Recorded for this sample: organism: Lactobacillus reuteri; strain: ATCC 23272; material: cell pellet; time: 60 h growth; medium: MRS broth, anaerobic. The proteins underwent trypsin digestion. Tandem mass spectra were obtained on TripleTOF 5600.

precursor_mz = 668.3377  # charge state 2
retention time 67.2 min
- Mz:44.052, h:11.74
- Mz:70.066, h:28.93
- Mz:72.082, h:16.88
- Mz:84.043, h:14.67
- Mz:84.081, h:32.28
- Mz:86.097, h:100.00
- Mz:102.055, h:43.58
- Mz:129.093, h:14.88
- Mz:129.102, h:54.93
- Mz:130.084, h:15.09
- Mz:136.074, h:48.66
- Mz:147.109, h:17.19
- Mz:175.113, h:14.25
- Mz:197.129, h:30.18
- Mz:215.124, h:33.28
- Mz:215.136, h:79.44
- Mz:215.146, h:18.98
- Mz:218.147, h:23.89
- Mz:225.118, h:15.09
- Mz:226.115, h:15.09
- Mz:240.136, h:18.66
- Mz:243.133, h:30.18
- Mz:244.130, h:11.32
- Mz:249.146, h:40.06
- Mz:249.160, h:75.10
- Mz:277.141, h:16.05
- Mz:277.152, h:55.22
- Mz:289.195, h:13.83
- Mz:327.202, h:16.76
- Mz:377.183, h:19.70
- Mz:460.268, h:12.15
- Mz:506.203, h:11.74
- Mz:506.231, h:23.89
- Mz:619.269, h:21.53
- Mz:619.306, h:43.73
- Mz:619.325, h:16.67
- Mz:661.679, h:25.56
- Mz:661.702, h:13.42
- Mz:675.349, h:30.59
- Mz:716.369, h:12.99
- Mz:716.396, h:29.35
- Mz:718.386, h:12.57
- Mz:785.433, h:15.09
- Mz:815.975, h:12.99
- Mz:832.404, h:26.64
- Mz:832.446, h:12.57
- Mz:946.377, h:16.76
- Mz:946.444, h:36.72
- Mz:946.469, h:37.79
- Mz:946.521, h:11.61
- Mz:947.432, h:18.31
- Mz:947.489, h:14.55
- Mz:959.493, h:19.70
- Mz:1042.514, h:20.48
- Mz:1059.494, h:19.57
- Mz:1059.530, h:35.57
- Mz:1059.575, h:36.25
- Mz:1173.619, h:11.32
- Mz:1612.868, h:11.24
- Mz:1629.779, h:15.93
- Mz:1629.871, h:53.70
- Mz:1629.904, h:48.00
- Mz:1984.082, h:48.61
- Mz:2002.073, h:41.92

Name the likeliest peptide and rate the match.
YLINNVLESDR
Confidence: near certain, 99%
Other candidates: none close

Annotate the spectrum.
- Imm-L/I, 86.10
- a2, 249.16
- b2, 277.15
- Imm-Y, 136.07
- y5, 619.31
- Imm-E, 102.06
- y8, 946.47
- y9, 1059.53
- y7, 832.40
- y4, 506.23
- y9-17, 1042.51
- y3, 377.18
- b8, 959.49
- Imm-V, 72.08
- internal NVL, 327.20
- Imm-E-18, 84.04
- y8+i, 947.49
- y1, 175.11
- y6, 718.39

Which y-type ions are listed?
y1, y3, y4, y5, y6, y7, y8 and y9.

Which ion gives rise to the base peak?
m/z 86.097 represents Imm-L/I, namely the immonium ion of leucine or isoleucine.